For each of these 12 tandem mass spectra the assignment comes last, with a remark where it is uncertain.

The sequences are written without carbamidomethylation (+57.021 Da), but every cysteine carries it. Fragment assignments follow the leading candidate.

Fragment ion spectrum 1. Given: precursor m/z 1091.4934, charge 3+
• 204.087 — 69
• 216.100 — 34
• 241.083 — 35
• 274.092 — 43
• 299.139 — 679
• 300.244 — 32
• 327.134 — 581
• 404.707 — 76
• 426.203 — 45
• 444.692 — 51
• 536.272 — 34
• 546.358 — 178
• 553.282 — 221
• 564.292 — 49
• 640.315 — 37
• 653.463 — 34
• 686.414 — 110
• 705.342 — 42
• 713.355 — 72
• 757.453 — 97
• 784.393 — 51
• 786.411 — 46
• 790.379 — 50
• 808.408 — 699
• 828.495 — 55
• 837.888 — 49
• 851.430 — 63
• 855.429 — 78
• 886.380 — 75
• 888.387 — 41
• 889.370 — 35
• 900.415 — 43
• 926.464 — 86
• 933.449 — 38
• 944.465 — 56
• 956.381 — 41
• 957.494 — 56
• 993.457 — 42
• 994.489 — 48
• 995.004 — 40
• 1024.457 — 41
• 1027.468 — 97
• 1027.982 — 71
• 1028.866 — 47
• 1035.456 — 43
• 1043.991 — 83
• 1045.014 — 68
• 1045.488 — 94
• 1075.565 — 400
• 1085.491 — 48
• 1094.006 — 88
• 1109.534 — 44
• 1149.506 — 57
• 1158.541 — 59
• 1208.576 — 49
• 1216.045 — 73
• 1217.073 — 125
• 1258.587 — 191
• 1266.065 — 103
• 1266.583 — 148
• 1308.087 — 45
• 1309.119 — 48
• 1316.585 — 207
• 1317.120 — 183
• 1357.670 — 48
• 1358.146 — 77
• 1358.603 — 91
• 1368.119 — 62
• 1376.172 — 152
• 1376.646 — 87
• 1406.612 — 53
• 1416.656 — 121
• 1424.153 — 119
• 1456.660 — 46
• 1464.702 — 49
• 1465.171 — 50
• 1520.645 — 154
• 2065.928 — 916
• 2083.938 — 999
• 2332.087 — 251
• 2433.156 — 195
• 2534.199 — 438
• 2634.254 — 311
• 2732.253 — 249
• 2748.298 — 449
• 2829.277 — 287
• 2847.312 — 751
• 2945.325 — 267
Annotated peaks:
553.282: y5
640.315: y6
808.408: y8
404.707: y8^2+
1075.565: y11
1094.006: y20^2+
1158.541: y21^2+
1266.065: y23^2+
1316.585: y24^2+
2847.312: y26
1424.153: y26^2+
327.134: b2
426.203: b3
786.411: y16-H3PO4^2+
994.489: y19-H3PO4^2+
1045.014: y20-H3PO4^2+
1109.534: y21-H3PO4^2+
1149.506: y21-H2O^2+
2332.087: y22-H3PO4
2433.156: y23-H3PO4
1217.073: y23-H3PO4^2+
2534.199: y24-H3PO4
1358.603: y25-NH3^2+
2829.277: y26-H2O
1465.171: y27-NH3^2+
1456.660: b12-H2O
1308.087: b23-H2O^2+
299.139: a2
1085.491: p-H2O^3+
216.100: NT internal
Proposed sequence: YYVNTTTNETTWERPSSS[+79.9663]PGIPASPGSHR
How sure: 70%
Not ruled out: YYVNTTTNETTWERPS[+79.9663]SSPGIPASPGSHR, probability 10%; YYVNTTTNETTWERPSS[+79.9663]SPGIPASPGSHR, probability 10%
The peaks do not settle the modification site.
Neutral mass: 3271.458 Da

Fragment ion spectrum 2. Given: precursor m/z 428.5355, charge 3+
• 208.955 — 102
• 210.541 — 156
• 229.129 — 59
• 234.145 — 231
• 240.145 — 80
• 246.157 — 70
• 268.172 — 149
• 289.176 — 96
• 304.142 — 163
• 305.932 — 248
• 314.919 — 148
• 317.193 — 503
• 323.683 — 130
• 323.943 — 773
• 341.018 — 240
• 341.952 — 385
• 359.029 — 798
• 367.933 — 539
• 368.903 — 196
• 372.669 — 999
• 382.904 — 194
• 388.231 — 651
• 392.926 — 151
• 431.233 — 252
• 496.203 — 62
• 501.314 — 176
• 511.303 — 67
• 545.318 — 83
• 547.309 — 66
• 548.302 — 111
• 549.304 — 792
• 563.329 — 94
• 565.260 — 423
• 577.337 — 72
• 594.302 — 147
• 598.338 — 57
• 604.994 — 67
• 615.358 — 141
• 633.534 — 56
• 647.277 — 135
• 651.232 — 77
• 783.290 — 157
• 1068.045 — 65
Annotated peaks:
246.157: y2
317.193: y3
388.231: y4
501.314: y5
615.358: y6
304.142: b2
783.290: b6
229.129: y2-NH3
240.145: b2-CH4SO
651.232: b5-H2O
Proposed sequence: M[+15.9949]RT[+79.9663]PSNLAAAR
How sure: 95%
Not ruled out: M[+15.9949]RTPS[+79.9663]NLAAAR, probability 5%
The peaks do not settle the modification site.
PTMs: oxidation on M1 and phosphorylation on T3
Chemical formula: C48H87N18O19PS
Mass error: -0.5 ppm
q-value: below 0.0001
Neutral mass: 1282.585 Da

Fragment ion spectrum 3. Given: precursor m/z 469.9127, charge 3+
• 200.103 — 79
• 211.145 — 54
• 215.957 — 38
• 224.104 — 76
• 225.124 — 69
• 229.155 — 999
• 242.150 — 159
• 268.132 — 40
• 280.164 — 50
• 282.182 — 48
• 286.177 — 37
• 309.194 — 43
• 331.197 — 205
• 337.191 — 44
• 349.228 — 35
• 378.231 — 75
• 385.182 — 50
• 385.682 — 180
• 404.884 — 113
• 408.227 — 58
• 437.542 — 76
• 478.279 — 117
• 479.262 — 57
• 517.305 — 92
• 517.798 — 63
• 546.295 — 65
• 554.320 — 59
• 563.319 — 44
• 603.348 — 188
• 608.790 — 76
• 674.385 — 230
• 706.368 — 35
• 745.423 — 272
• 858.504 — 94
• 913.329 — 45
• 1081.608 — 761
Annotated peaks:
331.197: y3
603.348: y6
674.385: y7
745.423: y8
858.504: y9
478.279: y10^2+
286.177: b3
563.319: y12-H3PO4^2+
200.103: AAG internal
282.182: PLA internal
Proposed sequence: AITS[+79.9663]PLAAGSKPSK
How sure: 95%
PTMs: phosphorylation on S4
Chemical formula: C58H103N16O22P
Mass error: -0.6 ppm
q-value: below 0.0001
Neutral mass: 1406.716 Da

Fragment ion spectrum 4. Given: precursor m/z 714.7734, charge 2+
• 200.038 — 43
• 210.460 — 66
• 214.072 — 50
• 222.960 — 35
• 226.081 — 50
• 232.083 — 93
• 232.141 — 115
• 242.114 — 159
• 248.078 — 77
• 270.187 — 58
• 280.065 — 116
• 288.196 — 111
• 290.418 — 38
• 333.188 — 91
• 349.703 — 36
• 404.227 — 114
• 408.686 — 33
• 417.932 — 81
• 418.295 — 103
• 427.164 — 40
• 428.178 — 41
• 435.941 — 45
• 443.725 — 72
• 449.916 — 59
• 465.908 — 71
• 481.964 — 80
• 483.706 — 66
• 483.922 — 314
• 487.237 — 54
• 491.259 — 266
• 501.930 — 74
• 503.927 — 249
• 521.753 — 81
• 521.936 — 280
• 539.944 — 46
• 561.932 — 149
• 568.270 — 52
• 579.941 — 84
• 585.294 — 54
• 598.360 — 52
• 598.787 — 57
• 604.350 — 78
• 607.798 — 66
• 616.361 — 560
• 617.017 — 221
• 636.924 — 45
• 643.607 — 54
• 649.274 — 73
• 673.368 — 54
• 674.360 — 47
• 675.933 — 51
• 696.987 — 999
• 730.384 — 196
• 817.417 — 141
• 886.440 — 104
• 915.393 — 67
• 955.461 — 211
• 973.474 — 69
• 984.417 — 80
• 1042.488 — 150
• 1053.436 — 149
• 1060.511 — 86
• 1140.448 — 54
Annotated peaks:
232.141: y2
333.188: y3
404.227: y4
491.259: y5
604.350: y6
915.393: y9
673.368: y7-H3PO4
730.384: y8-H3PO4
817.417: y9-H3PO4
984.417: y10-H3PO4
242.114: b3-H2O
Proposed sequence: ATSSS[+79.9663]SGS[+79.9663]LSATGR
How sure: 55%
Not ruled out: ATS[+79.9663]SSSGS[+79.9663]LSATGR, probability 15%; ATSS[+79.9663]SSGS[+79.9663]LSATGR, probability 10%; AT[+79.9663]SSSSGS[+79.9663]LSATGR, probability 10%
The peaks do not settle the modification site.
Neutral mass: 1427.532 Da

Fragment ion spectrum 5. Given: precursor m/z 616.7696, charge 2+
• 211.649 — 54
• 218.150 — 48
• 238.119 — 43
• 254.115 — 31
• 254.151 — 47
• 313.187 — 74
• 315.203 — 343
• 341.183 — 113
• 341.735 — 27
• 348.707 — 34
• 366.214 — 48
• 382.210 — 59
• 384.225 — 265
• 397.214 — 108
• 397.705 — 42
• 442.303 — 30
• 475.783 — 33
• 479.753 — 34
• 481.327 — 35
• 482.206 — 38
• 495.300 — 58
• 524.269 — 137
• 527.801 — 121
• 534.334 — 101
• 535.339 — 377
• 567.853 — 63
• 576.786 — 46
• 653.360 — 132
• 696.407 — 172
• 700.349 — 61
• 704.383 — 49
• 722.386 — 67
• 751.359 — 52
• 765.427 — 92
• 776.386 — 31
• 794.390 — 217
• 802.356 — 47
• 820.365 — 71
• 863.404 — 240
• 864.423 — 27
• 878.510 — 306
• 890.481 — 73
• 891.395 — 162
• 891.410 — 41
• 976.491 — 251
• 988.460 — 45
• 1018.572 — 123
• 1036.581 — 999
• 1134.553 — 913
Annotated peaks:
218.150: y2
315.203: y3
482.206: y4
794.390: y7
384.225: y4-H3PO4
696.407: y7-H3PO4
348.707: y7-H3PO4^2+
863.404: y8-H3PO4
976.491: y9-H3PO4
524.269: y10-H3PO4^2+
254.151: b3-H2O
341.183: b4-H3PO4
653.360: b7-H3PO4
820.365: b8-H3PO4
988.460: b10-H3PO4
313.187: PSK internal
Proposed sequence: SALS[+79.9663]PSKS[+79.9663]PAK
How sure: 95%
PTMs: phosphorylation on S4 and phosphorylation on S8
Chemical formula: C46H83N13O22P2
Mass error: -0.4 ppm
Neutral mass: 1231.525 Da

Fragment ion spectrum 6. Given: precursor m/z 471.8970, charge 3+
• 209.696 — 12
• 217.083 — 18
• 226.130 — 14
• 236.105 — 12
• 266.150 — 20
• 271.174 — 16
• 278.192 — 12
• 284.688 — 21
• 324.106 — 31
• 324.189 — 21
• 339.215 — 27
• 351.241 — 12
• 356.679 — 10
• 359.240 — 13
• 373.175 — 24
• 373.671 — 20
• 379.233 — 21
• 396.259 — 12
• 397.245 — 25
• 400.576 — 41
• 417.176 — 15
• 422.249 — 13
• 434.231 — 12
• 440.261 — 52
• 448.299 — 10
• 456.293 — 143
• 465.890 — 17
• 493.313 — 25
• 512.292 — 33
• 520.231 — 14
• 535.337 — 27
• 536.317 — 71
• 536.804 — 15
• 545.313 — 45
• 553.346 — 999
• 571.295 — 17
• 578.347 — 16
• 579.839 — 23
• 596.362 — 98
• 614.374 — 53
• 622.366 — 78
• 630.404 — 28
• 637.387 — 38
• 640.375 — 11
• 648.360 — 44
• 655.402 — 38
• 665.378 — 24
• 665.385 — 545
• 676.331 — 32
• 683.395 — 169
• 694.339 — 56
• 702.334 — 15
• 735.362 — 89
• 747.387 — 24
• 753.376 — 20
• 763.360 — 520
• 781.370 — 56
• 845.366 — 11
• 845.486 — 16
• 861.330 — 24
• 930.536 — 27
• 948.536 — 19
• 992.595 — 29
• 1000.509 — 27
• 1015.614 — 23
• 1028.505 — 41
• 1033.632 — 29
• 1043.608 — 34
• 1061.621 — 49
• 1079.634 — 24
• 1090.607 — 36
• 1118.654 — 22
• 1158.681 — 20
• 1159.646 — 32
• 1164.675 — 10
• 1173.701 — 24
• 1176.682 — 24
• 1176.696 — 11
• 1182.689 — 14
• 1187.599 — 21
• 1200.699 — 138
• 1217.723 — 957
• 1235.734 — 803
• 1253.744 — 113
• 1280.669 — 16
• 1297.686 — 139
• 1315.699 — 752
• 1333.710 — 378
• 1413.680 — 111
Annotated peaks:
359.240: y3
456.293: y4
553.346: y5
324.106: b2
694.339: b5
861.330: b6
271.174: y2-NH3
536.317: y5-NH3
622.366: y6-H3PO4
702.334: y6-H2O
992.595: y9-H3PO4
226.130: b2-H3PO4
339.215: b3-H3PO4
440.261: b4-H3PO4
520.231: b4-H2O
596.362: b5-H3PO4
676.331: b5-H2O
763.360: b6-H3PO4
1028.505: b9-H3PO4
571.295: b10-H3PO4^2+
465.890: p-H2O^3+
1413.680: p
266.150: PPA internal
379.233: PPAI internal
Proposed sequence: RS[+79.9663]LTRS[+79.9663]PPAIR
How sure: 98%
PTMs: phosphorylation on S2 and phosphorylation on S6
Chemical formula: C53H98N20O21P2
Mass error: +0.1 ppm
Neutral mass: 1412.669 Da

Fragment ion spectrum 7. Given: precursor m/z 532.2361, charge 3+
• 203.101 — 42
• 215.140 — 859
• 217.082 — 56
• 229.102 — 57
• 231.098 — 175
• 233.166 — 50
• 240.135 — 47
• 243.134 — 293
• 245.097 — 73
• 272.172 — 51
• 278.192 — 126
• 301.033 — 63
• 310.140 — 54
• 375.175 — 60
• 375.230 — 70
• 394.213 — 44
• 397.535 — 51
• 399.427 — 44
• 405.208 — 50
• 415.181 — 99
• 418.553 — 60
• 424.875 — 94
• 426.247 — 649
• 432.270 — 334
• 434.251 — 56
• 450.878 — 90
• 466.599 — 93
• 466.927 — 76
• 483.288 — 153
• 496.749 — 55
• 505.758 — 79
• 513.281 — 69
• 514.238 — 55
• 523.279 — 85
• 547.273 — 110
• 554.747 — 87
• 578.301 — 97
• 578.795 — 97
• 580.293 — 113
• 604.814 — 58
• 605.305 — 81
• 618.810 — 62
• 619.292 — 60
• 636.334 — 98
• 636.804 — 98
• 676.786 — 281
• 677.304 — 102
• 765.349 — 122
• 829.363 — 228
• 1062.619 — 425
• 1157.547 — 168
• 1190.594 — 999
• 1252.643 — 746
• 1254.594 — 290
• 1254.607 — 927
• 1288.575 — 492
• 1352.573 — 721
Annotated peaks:
272.172: y2
426.247: y4
375.175: y6^2+
554.747: y9^2+
1352.573: y11
676.786: y11^2+
243.134: b2
505.758: y9-H3PO4^2+
1157.547: y10-H3PO4
1254.594: y11-H3PO4
1288.575: y11-CH4SO
215.140: a2
Proposed sequence: LEPM[+15.9949]ETERS[+79.9663]PGPR
How sure: 70%
Not ruled out: LEPM[+15.9949]ET[+79.9663]ERSPGPR, probability 25%
The peaks do not settle the modification site.
Neutral mass: 1593.686 Da

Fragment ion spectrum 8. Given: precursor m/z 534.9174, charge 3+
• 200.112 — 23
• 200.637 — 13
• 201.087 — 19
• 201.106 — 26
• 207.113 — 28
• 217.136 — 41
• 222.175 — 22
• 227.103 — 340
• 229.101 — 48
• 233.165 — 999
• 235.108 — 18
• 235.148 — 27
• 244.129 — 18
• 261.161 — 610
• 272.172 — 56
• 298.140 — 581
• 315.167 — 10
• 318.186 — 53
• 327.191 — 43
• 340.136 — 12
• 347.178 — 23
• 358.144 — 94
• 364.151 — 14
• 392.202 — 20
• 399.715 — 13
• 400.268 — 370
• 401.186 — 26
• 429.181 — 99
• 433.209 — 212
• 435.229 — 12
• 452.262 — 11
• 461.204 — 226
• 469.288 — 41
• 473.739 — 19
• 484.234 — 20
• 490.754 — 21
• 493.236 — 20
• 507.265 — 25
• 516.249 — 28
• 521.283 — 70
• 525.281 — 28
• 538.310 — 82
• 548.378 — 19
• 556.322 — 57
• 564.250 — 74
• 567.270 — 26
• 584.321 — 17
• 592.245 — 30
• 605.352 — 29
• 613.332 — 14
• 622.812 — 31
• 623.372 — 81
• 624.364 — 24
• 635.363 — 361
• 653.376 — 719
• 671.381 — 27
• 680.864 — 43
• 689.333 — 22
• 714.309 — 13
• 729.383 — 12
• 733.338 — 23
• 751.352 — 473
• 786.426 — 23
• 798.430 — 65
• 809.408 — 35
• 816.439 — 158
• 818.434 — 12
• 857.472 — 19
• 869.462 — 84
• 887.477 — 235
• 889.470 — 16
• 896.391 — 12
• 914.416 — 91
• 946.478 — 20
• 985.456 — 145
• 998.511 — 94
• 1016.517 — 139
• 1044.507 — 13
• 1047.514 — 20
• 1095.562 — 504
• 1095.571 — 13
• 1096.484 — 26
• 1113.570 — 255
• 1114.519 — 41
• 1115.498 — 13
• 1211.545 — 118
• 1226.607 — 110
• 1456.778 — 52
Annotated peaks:
400.268: y3
200.637: y3^2+
567.270: y4
751.352: y6
914.416: y7
985.456: y8
493.236: y8^2+
1211.545: y10
261.161: b2
392.202: b3
689.333: b6
469.288: y4-H3PO4
235.148: y4-H3PO4^2+
556.322: y5-H3PO4
653.376: y6-H3PO4
733.338: y6-H2O
327.191: y6-H3PO4^2+
816.439: y7-H3PO4
887.477: y8-H3PO4
1016.517: y9-H3PO4
1096.484: y9-H2O
1113.570: y10-H3PO4
622.812: y11-H3PO4^2+
233.165: a2
201.087: EA internal
201.106: MP-CO internal
207.113: AY-CO internal
227.103: PE internal
229.101: MP internal
235.108: AY internal
298.140: PEA internal
340.136: MPE-H2O internal
358.144: MPE internal
364.151: EAY internal
429.181: MPEA internal
461.204: PEAY internal
Proposed sequence: FLMPEAYPSS[+79.9663]PRK
How sure: 99%
PTMs: phosphorylation on S10
Chemical formula: C70H108N17O22PS
Mass error: -0.6 ppm
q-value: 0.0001
Neutral mass: 1601.730 Da

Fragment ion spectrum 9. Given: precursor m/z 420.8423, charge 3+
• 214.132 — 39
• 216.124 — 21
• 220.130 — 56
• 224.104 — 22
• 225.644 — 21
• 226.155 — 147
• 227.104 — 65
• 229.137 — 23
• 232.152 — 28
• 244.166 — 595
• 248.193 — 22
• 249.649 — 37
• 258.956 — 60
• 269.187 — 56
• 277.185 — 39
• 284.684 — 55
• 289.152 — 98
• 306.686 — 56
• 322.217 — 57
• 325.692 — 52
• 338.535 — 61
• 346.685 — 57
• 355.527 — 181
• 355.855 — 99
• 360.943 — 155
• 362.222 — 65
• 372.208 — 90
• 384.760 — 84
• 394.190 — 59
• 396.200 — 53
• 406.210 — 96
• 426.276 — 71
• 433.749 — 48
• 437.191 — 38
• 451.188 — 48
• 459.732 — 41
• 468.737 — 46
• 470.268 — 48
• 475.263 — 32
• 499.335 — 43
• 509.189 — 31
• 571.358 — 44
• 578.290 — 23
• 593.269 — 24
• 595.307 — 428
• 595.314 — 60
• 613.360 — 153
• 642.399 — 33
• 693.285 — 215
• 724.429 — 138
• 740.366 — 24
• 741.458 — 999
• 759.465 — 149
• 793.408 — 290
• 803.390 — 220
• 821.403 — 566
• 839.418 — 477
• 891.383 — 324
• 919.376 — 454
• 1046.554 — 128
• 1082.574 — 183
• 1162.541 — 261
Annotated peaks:
244.166: y2
470.268: y4
214.132: b2
229.137: b4^2+
509.189: b8^2+
226.155: y2-H2O
220.130: b4-H2O^2+
693.285: b6-H3PO4
919.376: b8-H3PO4
Proposed sequence: RGSRS[+79.9663]S[+79.9663]PEPK
How sure: 50%
Not ruled out: RGS[+79.9663]RSS[+79.9663]PEPK, probability 30%; RGS[+79.9663]RS[+79.9663]SPEPK, probability 5%
The peaks do not settle the modification site.
Neutral mass: 1259.505 Da

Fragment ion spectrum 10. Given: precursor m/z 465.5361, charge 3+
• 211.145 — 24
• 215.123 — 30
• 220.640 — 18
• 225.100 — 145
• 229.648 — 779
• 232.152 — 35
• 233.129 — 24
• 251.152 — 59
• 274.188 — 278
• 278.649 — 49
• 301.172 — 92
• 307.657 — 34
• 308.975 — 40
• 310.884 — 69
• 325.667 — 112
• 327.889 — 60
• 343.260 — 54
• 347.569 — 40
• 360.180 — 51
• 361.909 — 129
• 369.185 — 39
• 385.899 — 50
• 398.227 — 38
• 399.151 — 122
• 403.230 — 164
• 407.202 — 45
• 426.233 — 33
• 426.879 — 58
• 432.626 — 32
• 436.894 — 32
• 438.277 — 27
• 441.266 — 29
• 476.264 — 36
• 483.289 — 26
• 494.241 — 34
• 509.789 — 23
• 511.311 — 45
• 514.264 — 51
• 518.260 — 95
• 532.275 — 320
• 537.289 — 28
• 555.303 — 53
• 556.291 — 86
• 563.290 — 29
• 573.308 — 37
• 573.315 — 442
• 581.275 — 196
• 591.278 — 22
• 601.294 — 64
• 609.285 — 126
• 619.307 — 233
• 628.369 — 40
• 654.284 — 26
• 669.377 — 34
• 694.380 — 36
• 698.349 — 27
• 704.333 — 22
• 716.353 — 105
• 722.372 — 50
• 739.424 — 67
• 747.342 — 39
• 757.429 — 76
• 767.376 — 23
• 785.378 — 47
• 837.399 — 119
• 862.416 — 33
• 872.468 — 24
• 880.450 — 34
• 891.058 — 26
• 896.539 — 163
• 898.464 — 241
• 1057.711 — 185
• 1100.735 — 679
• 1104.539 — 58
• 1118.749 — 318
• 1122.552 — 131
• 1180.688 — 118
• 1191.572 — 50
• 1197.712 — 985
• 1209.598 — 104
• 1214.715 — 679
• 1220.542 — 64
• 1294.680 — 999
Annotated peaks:
274.188: y2
403.230: y3
532.275: y4
619.307: y5
716.353: y6
1220.542: y10
654.284: y11^2+
514.264: y4-H2O
601.294: y5-H2O
698.349: y6-H2O
785.378: y7-H3PO4
898.464: y8-H3PO4
518.260: y9-H3PO4^2+
1122.552: y10-H3PO4
1209.598: y11-H3PO4
494.241: b5-H2O
581.275: b6-H3PO4
Proposed sequence: SSSHLS[+79.9663]PSEEVR
How sure: 99%
PTMs: phosphorylation on S6
Chemical formula: C53H88N17O25P
Mass error: -0.7 ppm
Neutral mass: 1393.586 Da

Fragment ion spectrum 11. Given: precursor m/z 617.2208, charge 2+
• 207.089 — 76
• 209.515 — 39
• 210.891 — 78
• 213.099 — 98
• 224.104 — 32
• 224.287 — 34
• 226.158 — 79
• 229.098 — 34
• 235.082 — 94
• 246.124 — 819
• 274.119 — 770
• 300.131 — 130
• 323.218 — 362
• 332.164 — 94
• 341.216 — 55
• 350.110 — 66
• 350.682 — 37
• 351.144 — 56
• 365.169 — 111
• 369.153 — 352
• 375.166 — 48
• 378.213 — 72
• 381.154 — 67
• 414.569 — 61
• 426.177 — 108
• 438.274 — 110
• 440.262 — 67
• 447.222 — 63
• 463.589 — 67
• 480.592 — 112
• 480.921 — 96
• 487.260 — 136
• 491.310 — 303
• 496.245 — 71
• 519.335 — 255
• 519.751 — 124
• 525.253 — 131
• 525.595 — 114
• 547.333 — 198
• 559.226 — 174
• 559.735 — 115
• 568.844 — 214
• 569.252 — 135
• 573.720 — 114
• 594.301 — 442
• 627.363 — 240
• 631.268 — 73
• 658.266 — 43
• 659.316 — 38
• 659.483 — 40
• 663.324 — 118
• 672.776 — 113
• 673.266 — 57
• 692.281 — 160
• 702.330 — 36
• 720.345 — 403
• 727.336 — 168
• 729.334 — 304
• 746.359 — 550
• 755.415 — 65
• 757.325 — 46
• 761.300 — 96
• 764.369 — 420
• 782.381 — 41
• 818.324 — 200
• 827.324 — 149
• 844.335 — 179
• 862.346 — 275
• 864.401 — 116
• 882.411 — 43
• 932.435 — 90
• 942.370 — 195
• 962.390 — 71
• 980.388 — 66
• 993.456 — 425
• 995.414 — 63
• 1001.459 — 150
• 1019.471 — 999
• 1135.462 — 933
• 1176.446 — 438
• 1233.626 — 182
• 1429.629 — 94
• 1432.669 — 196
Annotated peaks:
213.099: y2
300.131: y3
692.281: y6
274.119: b2
375.166: b3
369.153: y4-H3PO4
594.301: y6-H3PO4
761.300: y7-H3PO4
381.154: y7-H3PO4^2+
862.346: y8-H3PO4
980.388: b9-H3PO4
246.124: a2
Proposed sequence: SWTS[+79.9663]PKS[+79.9663]SGH
How sure: 95%
Not ruled out: SWTS[+79.9663]PKSS[+79.9663]GH, probability 5%
The peaks do not settle the modification site.
PTMs: phosphorylation on S4 and phosphorylation on S7
Chemical formula: C46H70N14O22P2
Mass error: +0.5 ppm
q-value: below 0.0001
Neutral mass: 1232.427 Da

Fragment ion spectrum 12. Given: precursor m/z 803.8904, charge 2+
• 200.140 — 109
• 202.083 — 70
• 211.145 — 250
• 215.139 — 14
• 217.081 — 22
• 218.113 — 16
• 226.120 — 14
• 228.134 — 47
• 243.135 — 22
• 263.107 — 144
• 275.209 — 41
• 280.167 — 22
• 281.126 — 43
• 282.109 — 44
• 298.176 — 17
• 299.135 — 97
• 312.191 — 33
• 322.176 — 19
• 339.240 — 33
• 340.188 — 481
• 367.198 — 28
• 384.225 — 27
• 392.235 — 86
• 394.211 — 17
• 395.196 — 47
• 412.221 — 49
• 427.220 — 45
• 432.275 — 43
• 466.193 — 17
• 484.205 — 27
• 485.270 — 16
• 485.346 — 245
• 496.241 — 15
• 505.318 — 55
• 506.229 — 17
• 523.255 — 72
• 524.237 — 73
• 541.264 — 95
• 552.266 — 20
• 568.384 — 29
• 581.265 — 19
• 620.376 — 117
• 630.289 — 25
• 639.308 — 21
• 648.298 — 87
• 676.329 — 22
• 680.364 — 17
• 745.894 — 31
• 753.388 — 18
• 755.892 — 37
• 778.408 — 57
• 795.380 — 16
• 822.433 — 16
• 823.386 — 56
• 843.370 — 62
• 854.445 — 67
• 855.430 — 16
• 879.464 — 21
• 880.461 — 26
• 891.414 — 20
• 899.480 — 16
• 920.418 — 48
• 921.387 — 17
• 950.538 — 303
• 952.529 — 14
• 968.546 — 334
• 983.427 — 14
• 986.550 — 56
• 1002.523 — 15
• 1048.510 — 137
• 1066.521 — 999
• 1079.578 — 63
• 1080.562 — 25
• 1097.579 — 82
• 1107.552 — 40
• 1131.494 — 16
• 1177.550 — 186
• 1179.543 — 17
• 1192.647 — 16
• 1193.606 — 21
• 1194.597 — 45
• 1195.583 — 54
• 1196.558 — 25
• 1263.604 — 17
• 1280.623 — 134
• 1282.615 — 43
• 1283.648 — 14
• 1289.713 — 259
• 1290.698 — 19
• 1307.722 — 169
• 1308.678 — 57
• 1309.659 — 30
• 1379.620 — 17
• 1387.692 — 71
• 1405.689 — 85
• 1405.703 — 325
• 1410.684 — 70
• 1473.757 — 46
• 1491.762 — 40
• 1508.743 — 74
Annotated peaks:
275.209: y2
485.346: y4
753.388: y6
854.445: y7
1066.521: y9
1405.703: y12
202.083: b2
299.135: b3
412.221: b4
541.264: b5
568.384: y5-H3PO4
968.546: y9-H3PO4
1048.510: y9-H2O
1097.579: y10-H3PO4
1177.550: y10-H2O
1307.722: y12-H3PO4
1387.692: y12-H2O
281.126: b3-H2O
282.109: b3-NH3
394.211: b4-H2O
395.196: b4-NH3
523.255: b5-H2O
524.237: b5-NH3
384.225: a4
795.380: p-NH3^2+
211.145: PL internal
215.139: LE-CO internal
217.081: DT internal
243.135: LE internal
280.167: SPL-H2O internal
298.176: SPL internal
322.176: PLE-H2O internal
339.240: PLK internal
340.188: PLE internal
427.220: SPLE internal
552.266: PLEPD internal
Proposed sequence: NSPLEPDTST[+79.9663]PLKK
How sure: 85%
Not ruled out: NSPLEPDTS[+79.9663]TPLKK, probability 10%
The peaks do not settle the modification site.
PTMs: phosphorylation on T10
Chemical formula: C66H112N17O27P
Mass error: +0.7 ppm
Neutral mass: 1605.766 Da

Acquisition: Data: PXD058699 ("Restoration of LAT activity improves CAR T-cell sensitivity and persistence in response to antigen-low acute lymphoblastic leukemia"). Species of origin: Homo sapiens. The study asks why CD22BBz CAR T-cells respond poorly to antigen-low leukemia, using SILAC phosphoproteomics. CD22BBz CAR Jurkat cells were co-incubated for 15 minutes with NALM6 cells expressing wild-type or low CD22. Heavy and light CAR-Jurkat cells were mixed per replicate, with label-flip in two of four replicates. Proteolytic enzyme: trypsin. The measurements were made on Q Exactive HF-X. Peaks come from MaxQuant's processed lists, in which most multiply charged fragments are given as 1+.